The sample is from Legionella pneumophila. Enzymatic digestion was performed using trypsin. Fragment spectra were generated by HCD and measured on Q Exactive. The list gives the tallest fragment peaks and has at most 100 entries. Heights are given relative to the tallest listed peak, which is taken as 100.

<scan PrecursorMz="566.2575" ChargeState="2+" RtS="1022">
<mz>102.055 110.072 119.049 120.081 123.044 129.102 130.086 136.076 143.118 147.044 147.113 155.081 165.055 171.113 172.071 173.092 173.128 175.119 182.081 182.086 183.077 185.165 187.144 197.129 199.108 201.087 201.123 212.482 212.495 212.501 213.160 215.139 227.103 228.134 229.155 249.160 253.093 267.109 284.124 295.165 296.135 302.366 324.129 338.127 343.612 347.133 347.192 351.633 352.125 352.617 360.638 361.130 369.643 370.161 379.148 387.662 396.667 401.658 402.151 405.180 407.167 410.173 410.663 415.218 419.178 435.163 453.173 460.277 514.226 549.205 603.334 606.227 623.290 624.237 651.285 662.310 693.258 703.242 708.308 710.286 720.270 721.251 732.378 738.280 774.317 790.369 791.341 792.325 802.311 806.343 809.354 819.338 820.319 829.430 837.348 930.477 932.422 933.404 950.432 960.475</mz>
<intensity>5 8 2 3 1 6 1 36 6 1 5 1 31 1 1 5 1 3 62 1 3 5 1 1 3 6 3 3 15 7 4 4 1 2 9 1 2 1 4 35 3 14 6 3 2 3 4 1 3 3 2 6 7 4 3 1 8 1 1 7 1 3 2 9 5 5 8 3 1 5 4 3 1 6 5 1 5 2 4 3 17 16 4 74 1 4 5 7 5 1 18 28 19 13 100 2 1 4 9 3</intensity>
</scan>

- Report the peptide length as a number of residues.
  10 residues long.

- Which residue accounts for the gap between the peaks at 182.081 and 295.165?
  Taking the difference yields 113.084, in agreement with leucine or isoleucine (L/I), residue mass 113.084.

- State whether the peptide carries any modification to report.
  No, there is none to report.

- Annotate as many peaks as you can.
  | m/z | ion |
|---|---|
| 102.055 | a1 |
| 110.072 | imm H |
| 136.076 | imm Y |
| 172.071 | int NG |
| 182.081 | y1 |
| 185.165 | int VL-CO |
| 213.160 | int VL |
| 267.109 | int HE |
| 295.165 | y2 |
| 296.135 | a3 |
| 324.129 | b3 |
| 360.638 | b7-H2O²⁺ |
| 361.130 | b7-NH3²⁺ |
| 369.643 | b7²⁺ |
| 410.173 | b8-H2O²⁺ |
| 410.663 | b8-NH3²⁺ |
| 419.178 | b8²⁺ |
| 435.163 | b4-H2O |
| 453.173 | b4 |
| 549.205 | b5-H2O |
| 606.227 | b6-H2O |
| 624.237 | b6 |
| 662.310 | y6-NH3 |
| 710.286 | a7 |
| 720.270 | b7-H2O |
| 721.251 | b7-NH3 |
| 738.280 | b7 |
| 790.369 | y7-H2O |
| 809.354 | a8 |
| 819.338 | b8-H2O |
| 820.319 | b8-NH3 |
| 837.348 | b8 |
| 932.422 | b9-H2O |
| 933.404 | b9-NH3 |
| 950.432 | b9 |

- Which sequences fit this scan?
  EGHENGNVLY - 0.99

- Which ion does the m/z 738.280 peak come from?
  Assignment for m/z 738.280: b7, i.e. the first 7 residues (EGHENGN), charge 1+.

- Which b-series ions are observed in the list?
  b3, b4, b6, b7, b8 and b9.

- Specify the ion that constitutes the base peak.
  The annotation at m/z 837.348 is b8, which stands for the first 8 residues (EGHENGNV), charge 1+.

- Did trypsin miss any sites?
  No site was missed.